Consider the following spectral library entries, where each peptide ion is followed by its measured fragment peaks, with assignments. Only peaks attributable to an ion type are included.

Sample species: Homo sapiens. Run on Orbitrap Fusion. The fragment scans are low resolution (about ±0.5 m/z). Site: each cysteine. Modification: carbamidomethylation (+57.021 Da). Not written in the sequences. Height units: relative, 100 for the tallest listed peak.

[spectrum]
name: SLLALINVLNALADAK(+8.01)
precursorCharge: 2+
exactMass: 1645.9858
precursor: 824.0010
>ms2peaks
m=137.1 h=19.6 (y1-H2O); m=155.1 h=48.3 (y1)
m=173.1 h=70.0 (a2); m=183.1 h=44.6 (b2-H2O)
m=201.2 h=100.0 (b2); m=226.2 h=29.9 (y2)
m=286.1 h=40.8 (a3); m=314.2 h=94.7 (b3)
m=341.2 h=30.4 (y3); m=357.2 h=70.4 (a4)
m=367.3 h=62.3 (b4-H2O); m=385.3 h=97.6 (b4)
m=386.3 h=22.2 (b4 13C); m=412.2 h=38.9 (y4)
m=470.3 h=54.2 (a5); m=480.3 h=30.2 (b5-H2O)
m=498.3 h=45.0 (b5); m=525.3 h=24.9 (y5)
m=596.4 h=33.0 (y6); m=710.4 h=40.3 (y7)
m=711.3 h=19.5 (y7 13C); m=922.6 h=34.9 (y9)
m=1036.6 h=96.4 (y10); m=1037.6 h=46.2 (y10 13C)
m=1149.7 h=96.4 (y11); m=1150.7 h=44.0 (y11 13C)
m=1262.8 h=39.1 (y12); m=1263.7 h=22.1 (y12 13C)
m=1333.8 h=29.3 (y13); m=1334.7 h=20.1 (y13 13C)
Probability correct: 0.99

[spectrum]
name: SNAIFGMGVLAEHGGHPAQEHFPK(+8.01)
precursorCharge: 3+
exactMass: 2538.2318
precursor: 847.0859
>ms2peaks
m=202.0 h=82.2 (b2); m=234.1 h=12.0 (y2-H2O)
m=252.2 h=28.8 (y2); m=273.1 h=100.0 (b3)
m=386.2 h=13.9 (b4); m=399.2 h=16.6 (y3)
m=536.3 h=9.9 (y4); m=572.2 h=8.7 (b6-H2O)
m=675.3 h=11.7 (y12^2+); m=775.6 h=14.8 (y14^2+)
m=829.5 h=14.3 (b17-H2O^2+); m=832.4 h=16.3 (y15^2+)
m=864.5 h=18.3 (y7); m=881.5 h=9.2 (y16^2+)
m=938.2 h=17.7 (b19^2+); m=961.5 h=35.9 (y8)
m=962.4 h=19.2 (y8 13C); m=1004.2 h=43.3 (y19^2+)
m=1077.8 h=63.4 (y20^2+); m=1212.5 h=16.7 (y11)
m=1213.6 h=12.7 (y11 13C); m=1349.6 h=14.7 (y12)
m=1350.5 h=11.2 (y12 13C)
Probability correct: 0.99

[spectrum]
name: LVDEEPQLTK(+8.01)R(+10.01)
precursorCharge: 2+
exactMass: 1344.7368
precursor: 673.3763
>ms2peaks
m=185.2 h=90.4 (a2 or y1); m=213.1 h=21.5 (b2)
m=300.2 h=21.3 (a3); m=310.2 h=8.0 (b3-H2O)
m=321.2 h=8.3 (y2); m=328.2 h=18.0 (b3)
m=380.8 h=16.2 (y6^2+); m=422.3 h=8.8 (y3)
m=457.2 h=6.5 (b4); m=535.3 h=10.0 (y4)
m=567.5 h=12.5 (y9^2+); m=568.2 h=7.6 (b5-H2O)
m=663.5 h=10.4 (y5); m=664.4 h=13.5 (precursor-H2O^2+)
m=742.4 h=9.4 (y6-H2O); m=760.4 h=100.0 (y6)
m=761.3 h=30.2 (y6 13C); m=794.4 h=16.1 (b7-NH3)
m=795.4 h=7.5 (b7-NH3 13C); m=871.4 h=7.9 (y7-H2O)
m=889.5 h=23.6 (y7); m=890.4 h=10.2 (y7 13C)
m=1018.5 h=22.7 (y8); m=1019.4 h=12.7 (y8 13C)
m=1115.6 h=9.1 (y9-H2O); m=1133.6 h=74.5 (y9)
m=1134.5 h=33.7 (y9 13C); m=1232.6 h=10.0 (y10)
Probability correct: 0.99

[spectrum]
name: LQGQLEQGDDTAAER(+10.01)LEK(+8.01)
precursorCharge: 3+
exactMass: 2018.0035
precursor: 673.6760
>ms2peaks
m=214.1 h=47.9 (a2); m=242.1 h=89.4 (b2)
m=299.2 h=38.8 (b3); m=427.2 h=24.9 (b4)
m=540.3 h=46.7 (b5); m=563.4 h=36.6 (y4)
m=676.0 h=36.3 (y12^2+); m=692.4 h=24.9 (y5)
m=740.5 h=36.6 (y13^2+); m=763.4 h=55.5 (y6)
m=796.8 h=39.6 (y14^2+); m=834.4 h=41.9 (y7)
m=835.4 h=23.0 (y7 13C); m=889.6 h=100.0 (y16^2+)
m=935.5 h=74.5 (y8); m=936.5 h=32.0 (y8 13C)
m=944.6 h=23.1 (y17-H2O^2+); m=1050.5 h=83.1 (y9)
m=1051.5 h=34.7 (y9 13C); m=1165.5 h=31.9 (y10)
m=1222.5 h=97.1 (y11); m=1223.5 h=56.8 (y11 13C)
m=1350.7 h=30.3 (y12); m=1479.6 h=33.4 (y13)
Probability correct: 0.99

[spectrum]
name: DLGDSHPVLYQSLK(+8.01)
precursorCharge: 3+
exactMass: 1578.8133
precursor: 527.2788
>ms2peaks
m=136.1 h=22.8 (Imm-Y); m=155.1 h=11.2 (y1)
m=201.2 h=100.0 (a2); m=229.1 h=6.5 (b2)
m=355.2 h=6.6 (y3); m=465.3 h=2.4 (y4-H2O)
m=483.3 h=4.2 (y4); m=646.4 h=7.9 (y5)
m=647.3 h=2.4 (y5 13C); m=676.6 h=10.6 (y12^2+)
m=759.5 h=9.6 (y6); m=760.5 h=4.3 (y6 13C)
m=858.5 h=4.1 (y7); m=955.6 h=41.1 (y8)
m=956.5 h=19.3 (y8 13C)
Probability correct: 0.99